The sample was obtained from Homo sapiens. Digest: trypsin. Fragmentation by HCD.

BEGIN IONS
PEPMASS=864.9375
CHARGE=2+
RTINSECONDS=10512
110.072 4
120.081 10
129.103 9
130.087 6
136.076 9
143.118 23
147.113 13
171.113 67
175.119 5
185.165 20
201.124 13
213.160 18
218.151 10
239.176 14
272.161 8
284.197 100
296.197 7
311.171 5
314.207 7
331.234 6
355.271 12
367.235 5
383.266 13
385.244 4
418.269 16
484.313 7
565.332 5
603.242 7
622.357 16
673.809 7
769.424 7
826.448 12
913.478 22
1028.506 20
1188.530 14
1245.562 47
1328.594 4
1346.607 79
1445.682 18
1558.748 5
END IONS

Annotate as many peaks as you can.
ion	m/z
y1	147.113
y2	218.151
y3	331.234
y4	418.269
y5	565.332
y6	622.357
y7	769.424
y8	826.448
y9	913.478
y10	1028.506
y11	1188.530
y12	1245.562
y13	1346.607
y13++	673.809
y14	1445.682
y15	1558.748
b2	171.113
b3	284.197
b4	383.266
b5	484.313
y1-H2O	129.103
y1-NH3	130.087
y2-NH3	201.124
y3-NH3	314.207
y13-H2O	1328.594
a2	143.118
a4	355.271
VL-CO internal	185.165
VL internal	213.160
SLA internal	272.161
imm(F)	120.081

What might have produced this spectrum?
AVLVTGC[Carbamidomethyl]DSGFGFSLAK, 0.99

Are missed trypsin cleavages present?
It has none.

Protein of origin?
D-beta-hydroxybutyrate dehydrogenase, mitochondrial (BDH1, Q02338), residues 57 to 73.